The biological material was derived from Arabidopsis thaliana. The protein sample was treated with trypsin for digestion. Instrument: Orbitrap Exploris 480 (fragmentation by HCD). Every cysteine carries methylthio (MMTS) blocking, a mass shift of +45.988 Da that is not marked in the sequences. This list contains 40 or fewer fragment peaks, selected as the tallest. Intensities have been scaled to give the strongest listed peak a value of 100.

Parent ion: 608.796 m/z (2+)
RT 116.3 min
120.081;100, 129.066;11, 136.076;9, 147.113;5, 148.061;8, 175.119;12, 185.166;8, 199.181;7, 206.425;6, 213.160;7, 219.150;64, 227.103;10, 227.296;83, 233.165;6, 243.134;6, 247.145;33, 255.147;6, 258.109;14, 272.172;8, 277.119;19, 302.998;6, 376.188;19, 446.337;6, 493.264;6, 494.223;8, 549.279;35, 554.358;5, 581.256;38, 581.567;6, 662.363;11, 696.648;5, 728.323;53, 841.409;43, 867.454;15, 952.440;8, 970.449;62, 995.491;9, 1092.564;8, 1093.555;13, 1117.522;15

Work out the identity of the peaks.
| m/z | ion |
|---|---|
| 175.119 | y1 +R |
| 494.223 | y4 +GLC |
| 581.256 | y5 +S |
| 728.323 | y6 +F |
| 841.409 | y7 +L |
| 970.449 | y8 +E |
| 1117.522 | y9 +F |
| 247.145 | b2 +VF |
| 376.188 | b3 +E |
| 952.440 | y8-H2O |
| 219.150 | a2 |
| 243.134 | internal EL |
| 277.119 | internal FE |
| 120.081 | imm(F) |

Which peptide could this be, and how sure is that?
VFELFSGLCR (confidence 0.99)